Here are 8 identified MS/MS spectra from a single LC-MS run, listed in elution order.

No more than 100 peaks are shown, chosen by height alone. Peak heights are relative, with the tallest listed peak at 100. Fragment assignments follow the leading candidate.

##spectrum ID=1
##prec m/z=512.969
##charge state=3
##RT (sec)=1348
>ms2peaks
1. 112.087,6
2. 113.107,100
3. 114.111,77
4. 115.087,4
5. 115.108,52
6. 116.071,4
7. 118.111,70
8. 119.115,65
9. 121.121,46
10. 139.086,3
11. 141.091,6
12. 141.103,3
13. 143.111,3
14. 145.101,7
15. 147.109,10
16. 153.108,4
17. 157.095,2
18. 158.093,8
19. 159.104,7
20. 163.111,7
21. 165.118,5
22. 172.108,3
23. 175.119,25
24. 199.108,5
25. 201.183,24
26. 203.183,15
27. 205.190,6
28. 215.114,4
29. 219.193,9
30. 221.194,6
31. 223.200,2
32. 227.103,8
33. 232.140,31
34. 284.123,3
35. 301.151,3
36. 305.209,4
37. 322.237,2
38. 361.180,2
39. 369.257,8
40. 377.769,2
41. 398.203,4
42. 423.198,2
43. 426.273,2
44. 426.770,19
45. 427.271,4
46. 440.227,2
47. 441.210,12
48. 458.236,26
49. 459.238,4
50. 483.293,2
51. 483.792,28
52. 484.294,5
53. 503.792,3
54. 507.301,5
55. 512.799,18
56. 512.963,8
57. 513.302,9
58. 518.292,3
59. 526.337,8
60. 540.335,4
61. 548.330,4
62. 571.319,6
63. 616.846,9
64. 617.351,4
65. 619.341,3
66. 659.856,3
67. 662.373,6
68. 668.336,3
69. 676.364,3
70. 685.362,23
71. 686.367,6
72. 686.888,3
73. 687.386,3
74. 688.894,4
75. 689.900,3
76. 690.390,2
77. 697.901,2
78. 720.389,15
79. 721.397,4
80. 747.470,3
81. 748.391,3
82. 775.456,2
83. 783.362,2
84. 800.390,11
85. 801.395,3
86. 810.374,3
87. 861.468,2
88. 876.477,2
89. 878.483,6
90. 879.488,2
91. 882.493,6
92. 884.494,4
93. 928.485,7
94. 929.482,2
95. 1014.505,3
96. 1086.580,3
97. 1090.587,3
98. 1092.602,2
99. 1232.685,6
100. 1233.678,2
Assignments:
175.119,y1
232.140,y2
361.180,y3
458.236,y4
571.319,y5
685.362,y6
800.390,y7
369.257,b1 2+
426.770,b2 2+
483.792,b3 2+
540.335,b4 2+
158.093,y1-NH3
215.114,y2-NH3
440.227,y4-H2O
441.210,y4-NH3
668.336,y6-NH3
783.362,y7-NH3
199.108,PE-CO internal
227.103,PE internal
284.123,PEG internal
112.087,immonium R-NH3
113.107,tag reporter
114.111,tag reporter
115.108,tag reporter
118.111,tag reporter
119.115,tag reporter
121.121,tag reporter
427.271,b2 2+ iso1
459.238,y4 iso1
484.294,b3 2+ iso1
686.367,y6 iso1
801.395,y7 iso1
Likeliest peptide: (itraq8)-K(itraq8)DNIPEGR [0.99]
Mods: an iTRAQ 8-plex tag on the N-terminus and an iTRAQ 8-plex tag on K1
Order taken from the database: none

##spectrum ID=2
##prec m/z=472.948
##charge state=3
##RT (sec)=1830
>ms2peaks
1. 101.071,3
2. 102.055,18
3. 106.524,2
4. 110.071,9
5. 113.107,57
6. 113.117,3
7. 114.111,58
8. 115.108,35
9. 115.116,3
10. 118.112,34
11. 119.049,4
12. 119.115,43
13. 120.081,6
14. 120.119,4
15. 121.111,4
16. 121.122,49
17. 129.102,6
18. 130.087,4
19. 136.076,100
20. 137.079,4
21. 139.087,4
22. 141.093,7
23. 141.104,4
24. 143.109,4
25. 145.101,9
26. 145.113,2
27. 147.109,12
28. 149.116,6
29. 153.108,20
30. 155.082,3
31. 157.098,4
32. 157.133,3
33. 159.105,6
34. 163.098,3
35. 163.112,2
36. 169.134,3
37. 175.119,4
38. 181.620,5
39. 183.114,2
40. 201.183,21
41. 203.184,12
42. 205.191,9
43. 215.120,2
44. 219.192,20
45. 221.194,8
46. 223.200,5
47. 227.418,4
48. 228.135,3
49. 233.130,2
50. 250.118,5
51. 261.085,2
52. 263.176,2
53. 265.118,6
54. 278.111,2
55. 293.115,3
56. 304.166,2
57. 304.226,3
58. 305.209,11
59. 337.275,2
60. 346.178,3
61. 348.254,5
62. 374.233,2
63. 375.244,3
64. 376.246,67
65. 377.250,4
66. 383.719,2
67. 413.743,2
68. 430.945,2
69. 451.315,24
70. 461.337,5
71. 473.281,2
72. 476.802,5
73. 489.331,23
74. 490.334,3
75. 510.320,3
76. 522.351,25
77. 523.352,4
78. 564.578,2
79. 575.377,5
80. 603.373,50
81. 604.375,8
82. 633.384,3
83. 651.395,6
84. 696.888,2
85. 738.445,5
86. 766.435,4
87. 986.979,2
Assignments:
451.315,y1
522.351,y2
651.395,y3
376.246,b1
489.331,b2
603.373,b3
766.435,b4
633.384,y3-H2O
348.254,a1
461.337,a2
575.377,a3
738.445,a4
228.135,LN internal
250.118,NY-CO internal
278.111,NY internal
102.055,immonium E
136.076,immonium Y
305.209,whole tag
113.107,tag reporter
113.117,tag reporter
114.111,tag reporter
115.108,tag reporter
115.116,tag reporter
118.112,tag reporter
119.115,tag reporter
120.119,tag reporter
121.111,tag reporter
121.122,tag reporter
137.079,immonium Y iso1
377.250,b1 iso1
490.334,b2 iso1
523.352,y2 iso1
604.375,b3 iso1
Likeliest peptide: (itraq8)-ALNYEAK(itraq8) [0.99]
Mods: an iTRAQ 8-plex tag on the N-terminus and an iTRAQ 8-plex tag on K7
Order taken from the database: none

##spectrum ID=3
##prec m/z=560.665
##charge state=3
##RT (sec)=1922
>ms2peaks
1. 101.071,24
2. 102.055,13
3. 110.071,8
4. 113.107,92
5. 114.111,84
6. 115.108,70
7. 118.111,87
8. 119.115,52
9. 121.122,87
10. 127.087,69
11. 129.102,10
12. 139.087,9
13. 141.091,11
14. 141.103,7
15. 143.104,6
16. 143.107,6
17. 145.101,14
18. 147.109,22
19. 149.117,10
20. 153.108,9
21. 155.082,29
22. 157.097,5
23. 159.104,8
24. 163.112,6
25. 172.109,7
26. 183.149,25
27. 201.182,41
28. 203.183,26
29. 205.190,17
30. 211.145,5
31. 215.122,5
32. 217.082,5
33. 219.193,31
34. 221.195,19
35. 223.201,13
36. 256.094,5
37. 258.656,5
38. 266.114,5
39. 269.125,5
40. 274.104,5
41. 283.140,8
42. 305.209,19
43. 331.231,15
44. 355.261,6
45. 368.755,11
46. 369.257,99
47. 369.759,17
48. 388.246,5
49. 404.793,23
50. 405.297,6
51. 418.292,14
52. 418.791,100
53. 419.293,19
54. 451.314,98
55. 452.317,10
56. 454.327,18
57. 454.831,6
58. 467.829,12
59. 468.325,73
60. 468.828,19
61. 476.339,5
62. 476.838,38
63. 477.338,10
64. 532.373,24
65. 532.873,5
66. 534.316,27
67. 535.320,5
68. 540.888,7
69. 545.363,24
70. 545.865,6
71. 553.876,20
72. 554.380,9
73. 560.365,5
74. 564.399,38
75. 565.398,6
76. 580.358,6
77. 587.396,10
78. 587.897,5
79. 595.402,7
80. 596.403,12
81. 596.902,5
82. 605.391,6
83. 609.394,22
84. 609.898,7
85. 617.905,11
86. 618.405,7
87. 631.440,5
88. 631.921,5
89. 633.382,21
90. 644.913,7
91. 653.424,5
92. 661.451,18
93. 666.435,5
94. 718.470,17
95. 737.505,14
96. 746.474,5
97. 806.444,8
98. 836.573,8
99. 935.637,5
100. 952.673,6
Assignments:
451.314,y1
580.358,y2
806.444,y4
534.316,b2
633.382,b3
746.474,b4
605.391,a3
718.470,a4
101.071,immonium Q
102.055,immonium E
305.209,whole tag
113.107,tag reporter
114.111,tag reporter
115.108,tag reporter
118.111,tag reporter
119.115,tag reporter
121.122,tag reporter
452.317,y1 iso1
535.320,b2 iso1
Likeliest peptide: (itraq8)-TQVLQPEEK(itraq8) [0.90]
Mods: an iTRAQ 8-plex tag on the N-terminus and an iTRAQ 8-plex tag on K9
Order taken from the database: T1-Q2, P6-E7

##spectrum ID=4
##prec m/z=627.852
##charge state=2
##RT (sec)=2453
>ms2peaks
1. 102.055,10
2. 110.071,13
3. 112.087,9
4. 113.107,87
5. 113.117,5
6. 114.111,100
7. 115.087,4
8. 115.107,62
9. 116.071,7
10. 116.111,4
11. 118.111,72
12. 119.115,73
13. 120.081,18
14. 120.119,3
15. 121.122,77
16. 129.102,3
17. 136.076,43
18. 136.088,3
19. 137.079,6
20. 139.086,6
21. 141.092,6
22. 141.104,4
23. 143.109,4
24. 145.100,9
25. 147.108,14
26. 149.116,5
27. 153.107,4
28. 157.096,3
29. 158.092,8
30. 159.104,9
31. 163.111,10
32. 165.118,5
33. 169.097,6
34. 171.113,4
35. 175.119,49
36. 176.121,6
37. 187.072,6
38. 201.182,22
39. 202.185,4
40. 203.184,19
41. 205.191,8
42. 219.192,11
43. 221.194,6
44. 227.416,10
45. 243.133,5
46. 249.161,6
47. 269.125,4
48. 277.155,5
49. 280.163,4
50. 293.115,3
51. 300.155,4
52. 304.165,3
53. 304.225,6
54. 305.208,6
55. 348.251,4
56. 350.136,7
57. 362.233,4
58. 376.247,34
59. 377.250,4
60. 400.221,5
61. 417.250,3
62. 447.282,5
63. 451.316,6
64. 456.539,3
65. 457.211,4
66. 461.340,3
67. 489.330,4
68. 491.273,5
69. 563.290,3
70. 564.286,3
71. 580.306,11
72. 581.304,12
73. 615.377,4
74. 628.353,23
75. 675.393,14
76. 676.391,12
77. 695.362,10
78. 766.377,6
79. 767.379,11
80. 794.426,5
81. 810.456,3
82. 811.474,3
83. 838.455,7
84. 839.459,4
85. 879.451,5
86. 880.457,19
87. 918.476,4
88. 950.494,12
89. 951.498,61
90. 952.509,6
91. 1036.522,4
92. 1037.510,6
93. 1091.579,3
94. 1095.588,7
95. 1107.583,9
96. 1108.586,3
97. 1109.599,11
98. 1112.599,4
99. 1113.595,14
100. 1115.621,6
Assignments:
175.119,y1
304.165,y2
417.250,y3
580.306,y4
766.377,y6
879.451,y7
376.247,b1
489.330,b2
675.393,b4
838.455,b5
158.092,y1-NH3
400.221,y3-NH3
563.290,y4-NH3
348.251,a1
461.340,a2
810.456,a5
300.155,LGE internal
102.055,immonium E
112.087,immonium R-NH3
136.076,immonium Y
113.107,tag reporter
113.117,tag reporter
114.111,tag reporter
115.107,tag reporter
116.111,tag reporter
118.111,tag reporter
119.115,tag reporter
120.119,tag reporter
121.122,tag reporter
137.079,immonium Y iso1
176.121,y1 iso1
377.250,b1 iso1
676.391,b4 iso1
839.459,b5 iso1
Likeliest peptide: (itraq8)-ALGEYLER [0.98]
Mods: an iTRAQ 8-plex tag on the N-terminus
Order taken from the database: G3-E4

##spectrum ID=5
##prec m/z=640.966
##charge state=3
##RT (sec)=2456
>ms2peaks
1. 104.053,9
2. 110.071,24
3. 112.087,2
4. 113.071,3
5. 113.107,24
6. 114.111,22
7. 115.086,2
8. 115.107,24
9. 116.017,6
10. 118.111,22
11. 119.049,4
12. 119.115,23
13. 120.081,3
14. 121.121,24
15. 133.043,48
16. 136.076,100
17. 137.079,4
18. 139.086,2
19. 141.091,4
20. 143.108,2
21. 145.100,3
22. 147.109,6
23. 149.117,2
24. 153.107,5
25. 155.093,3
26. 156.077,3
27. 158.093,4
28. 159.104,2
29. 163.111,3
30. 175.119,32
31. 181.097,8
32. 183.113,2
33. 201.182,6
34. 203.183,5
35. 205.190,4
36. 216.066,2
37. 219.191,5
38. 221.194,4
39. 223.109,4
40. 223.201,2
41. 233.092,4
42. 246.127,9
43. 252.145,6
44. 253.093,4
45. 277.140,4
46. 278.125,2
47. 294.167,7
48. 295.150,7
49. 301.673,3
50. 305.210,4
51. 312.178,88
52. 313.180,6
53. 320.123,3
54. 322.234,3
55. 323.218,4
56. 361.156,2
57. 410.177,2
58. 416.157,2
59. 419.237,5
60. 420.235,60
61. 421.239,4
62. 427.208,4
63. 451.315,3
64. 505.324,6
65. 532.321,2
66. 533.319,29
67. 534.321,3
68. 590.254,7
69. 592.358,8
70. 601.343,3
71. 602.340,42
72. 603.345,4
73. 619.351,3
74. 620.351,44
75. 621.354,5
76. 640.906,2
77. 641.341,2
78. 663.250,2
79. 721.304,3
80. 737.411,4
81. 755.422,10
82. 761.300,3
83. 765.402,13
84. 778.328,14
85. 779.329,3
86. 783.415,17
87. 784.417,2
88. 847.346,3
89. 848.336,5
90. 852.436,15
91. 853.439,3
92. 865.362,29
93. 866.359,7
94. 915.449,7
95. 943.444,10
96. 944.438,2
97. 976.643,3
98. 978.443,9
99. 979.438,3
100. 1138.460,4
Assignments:
175.119,y1
312.178,y2
427.208,y3
590.254,y4
721.304,y5
361.156,y5 2+
778.328,y6
865.362,y7
978.443,y8
1138.460,y9
420.235,b1
533.319,b2
620.351,b3
783.415,b4
943.444,b5
158.093,y1-NH3
294.167,y2-H2O
295.150,y2-NH3
410.177,y3-NH3
761.300,y6-NH3
847.346,y7-H2O
848.336,y7-NH3
602.340,b3-H2O
765.402,b4-H2O
505.324,a2
592.358,a3
755.422,a4
915.449,a5
253.093,DH internal
416.157,YDH internal
104.053,immonium M
110.071,immonium H
112.087,immonium R-NH3
133.043,immonium C(cam)
136.076,immonium Y
305.210,whole tag
113.107,tag reporter
114.111,tag reporter
115.107,tag reporter
118.111,tag reporter
119.115,tag reporter
121.121,tag reporter
137.079,immonium Y iso1
313.180,y2 iso1
421.239,b1 iso1
534.321,b2 iso1
603.345,b3-H2O iso1
621.354,b3 iso1
779.329,y6 iso1
784.417,b4 iso1
866.359,y7 iso1
979.438,y8 iso1
Likeliest peptide: (itraq8)-DLSYC(cam)LSGMYDHR [0.99]
Mods: an iTRAQ 8-plex tag on the N-terminus and carbamidomethylation on C5
Order taken from the database: none

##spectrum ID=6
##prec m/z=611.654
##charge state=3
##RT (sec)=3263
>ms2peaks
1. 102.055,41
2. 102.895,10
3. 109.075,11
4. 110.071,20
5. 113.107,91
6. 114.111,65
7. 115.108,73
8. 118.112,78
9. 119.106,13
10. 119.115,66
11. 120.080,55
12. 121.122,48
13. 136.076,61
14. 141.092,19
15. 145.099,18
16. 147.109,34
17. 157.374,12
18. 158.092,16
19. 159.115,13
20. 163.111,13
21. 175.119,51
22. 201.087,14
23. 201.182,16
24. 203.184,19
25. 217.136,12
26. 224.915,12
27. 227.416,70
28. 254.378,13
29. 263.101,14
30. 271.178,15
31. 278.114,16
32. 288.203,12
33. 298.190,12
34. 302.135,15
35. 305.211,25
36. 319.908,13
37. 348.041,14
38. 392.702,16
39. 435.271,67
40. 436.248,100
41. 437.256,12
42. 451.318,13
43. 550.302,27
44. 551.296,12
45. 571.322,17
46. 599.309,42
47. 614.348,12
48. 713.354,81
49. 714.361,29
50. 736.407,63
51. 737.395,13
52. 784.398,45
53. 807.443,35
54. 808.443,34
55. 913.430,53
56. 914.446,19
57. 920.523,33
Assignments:
175.119,y1
288.203,y2
435.271,y3
550.302,y4
736.407,y6
807.443,y7
920.523,y8
436.248,b1
599.309,b2
713.354,b3
784.398,b4
913.430,b5
158.092,y1-NH3
271.178,y2-NH3
571.322,a2
201.087,AE internal
263.101,DF internal
278.114,YN internal
302.135,SVD internal
102.055,immonium E
136.076,immonium Y
305.211,whole tag
113.107,tag reporter
114.111,tag reporter
115.108,tag reporter
118.112,tag reporter
119.106,tag reporter
119.115,tag reporter
121.122,tag reporter
714.361,b3 iso1
808.443,y7 iso1
Likeliest peptide: (itraq8)-MYNAELASVDFLR [0.99]
Mods: an iTRAQ 8-plex tag on the N-terminus
Order taken from the database: S8-V9

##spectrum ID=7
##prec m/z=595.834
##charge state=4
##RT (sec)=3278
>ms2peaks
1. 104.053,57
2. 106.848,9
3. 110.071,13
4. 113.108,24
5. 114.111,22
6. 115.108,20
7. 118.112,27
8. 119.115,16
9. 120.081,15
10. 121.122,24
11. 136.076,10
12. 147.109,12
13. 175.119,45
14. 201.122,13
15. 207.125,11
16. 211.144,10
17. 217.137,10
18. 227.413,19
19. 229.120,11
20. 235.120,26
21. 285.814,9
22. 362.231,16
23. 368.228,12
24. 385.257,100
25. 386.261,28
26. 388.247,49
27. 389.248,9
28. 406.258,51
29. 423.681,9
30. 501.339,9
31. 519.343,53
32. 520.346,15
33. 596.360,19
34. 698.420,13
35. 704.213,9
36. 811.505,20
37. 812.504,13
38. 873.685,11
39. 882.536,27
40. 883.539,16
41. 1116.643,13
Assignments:
175.119,y1
385.257,y3
698.420,y6
811.505,y7
882.536,y8
1116.643,y10
406.258,b1
519.343,b2
368.228,y3-NH3
501.339,b2-H2O
201.122,IS internal
207.125,PH-CO internal
211.144,PL internal
229.120,ID internal
235.120,PH internal
104.053,immonium M
110.071,immonium H
113.108,tag reporter
114.111,tag reporter
115.108,tag reporter
118.112,tag reporter
119.115,tag reporter
121.122,tag reporter
386.261,y3 iso1
520.346,b2 iso1
812.504,y7 iso1
883.539,y8 iso1
Likeliest peptide: (itraq8)-TLISGMIDEPHAIVVDPLR [0.90]
Mods: an iTRAQ 8-plex tag on the N-terminus
Order taken from the database: I3-E9, P10-H11, V14-D16, P17-L18

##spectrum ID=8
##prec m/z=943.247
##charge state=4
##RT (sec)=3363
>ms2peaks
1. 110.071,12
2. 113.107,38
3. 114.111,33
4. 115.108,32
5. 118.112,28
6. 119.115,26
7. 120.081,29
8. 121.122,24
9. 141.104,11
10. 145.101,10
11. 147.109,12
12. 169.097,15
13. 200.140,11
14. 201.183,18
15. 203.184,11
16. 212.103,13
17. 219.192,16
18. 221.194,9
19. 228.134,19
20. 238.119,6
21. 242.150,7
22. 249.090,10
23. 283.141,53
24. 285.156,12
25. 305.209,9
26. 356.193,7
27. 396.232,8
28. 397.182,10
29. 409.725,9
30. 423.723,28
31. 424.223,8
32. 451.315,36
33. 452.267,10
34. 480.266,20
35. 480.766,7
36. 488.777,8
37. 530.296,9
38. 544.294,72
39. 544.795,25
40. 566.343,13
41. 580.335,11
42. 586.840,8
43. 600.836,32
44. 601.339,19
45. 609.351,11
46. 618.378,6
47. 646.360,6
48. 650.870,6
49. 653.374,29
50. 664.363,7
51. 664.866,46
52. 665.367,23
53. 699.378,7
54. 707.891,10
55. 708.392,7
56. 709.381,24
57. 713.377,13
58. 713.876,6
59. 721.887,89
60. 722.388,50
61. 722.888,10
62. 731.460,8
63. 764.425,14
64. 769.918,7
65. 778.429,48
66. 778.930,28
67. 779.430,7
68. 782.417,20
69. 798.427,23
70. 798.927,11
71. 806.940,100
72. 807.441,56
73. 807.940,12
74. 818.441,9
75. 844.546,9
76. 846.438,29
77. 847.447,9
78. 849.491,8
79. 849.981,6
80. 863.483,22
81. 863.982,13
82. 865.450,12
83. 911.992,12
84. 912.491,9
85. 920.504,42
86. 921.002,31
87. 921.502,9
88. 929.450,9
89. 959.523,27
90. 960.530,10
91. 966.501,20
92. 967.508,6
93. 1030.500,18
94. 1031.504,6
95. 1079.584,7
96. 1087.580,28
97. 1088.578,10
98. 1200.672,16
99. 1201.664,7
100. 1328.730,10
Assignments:
451.315,y1
566.343,y2
653.374,y3
782.417,y4
929.450,y5
1030.500,y6
580.335,b2
709.381,b3
846.438,b4
423.723,b4 2+
959.523,b5
480.266,b5 2+
1087.580,b6
544.294,b6 2+
1200.672,b7
600.836,b7 2+
1328.730,b8
664.866,b8 2+
721.887,b9 2+
778.429,b10 2+
806.940,b11 2+
863.483,b12 2+
920.504,b13 2+
865.450,y5-CH4SO
966.501,y6-CH4SO
1079.584,y7-CH4SO
713.377,b9-NH3 2+
769.918,b10-NH3 2+
798.427,b11-NH3 2+
911.992,b13-NH3 2+
818.441,a4
169.097,PA internal
200.140,NL-CO internal
212.103,NP internal
228.134,NL internal
242.150,LQ internal
249.090,TM(ox) internal
283.141,NPA internal
285.156,NLG internal
356.193,LQN internal
397.182,NPAN internal
110.071,immonium H
113.107,tag reporter
114.111,tag reporter
115.108,tag reporter
118.112,tag reporter
119.115,tag reporter
121.122,tag reporter
424.223,b4 2+ iso1
480.766,b5 2+ iso1
544.795,b6 2+ iso1
601.339,b7 2+ iso1
665.367,b8 2+ iso1
713.876,b9-NH3 2+ iso1
722.388,b9 2+ iso1
722.888,b9 2+ iso2
778.930,b10 2+ iso1
779.430,b10 2+ iso2
798.927,b11-NH3 2+ iso1
807.441,b11 2+ iso1
807.940,b11 2+ iso2
847.447,b4 iso1
863.982,b12 2+ iso1
912.491,b13-NH3 2+ iso1
921.002,b13 2+ iso1
921.502,b13 2+ iso2
960.530,b5 iso1
967.508,y6-CH4SO iso1
1031.504,y6 iso1
1088.578,b6 iso1
Likeliest peptide: (itraq8)-FQEHLQLQNLGINPANIGFSTLTM(ox)ESDK(itraq8) [0.99]
Mods: an iTRAQ 8-plex tag on the N-terminus, oxidation on M24 and an iTRAQ 8-plex tag on K28
Order taken from the database: F1-Q2, P14-L22

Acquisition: Biological source: Capra hircus. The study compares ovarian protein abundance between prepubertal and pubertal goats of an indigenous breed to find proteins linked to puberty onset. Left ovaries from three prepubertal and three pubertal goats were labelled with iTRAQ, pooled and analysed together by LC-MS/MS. Recorded for this sample: strain: Anhui white goat; material: ovary; itraq mix: prepubertal and pubertal ovaries. The digesting enzyme was trypsin. Mass spectrometer: Q Exactive HF.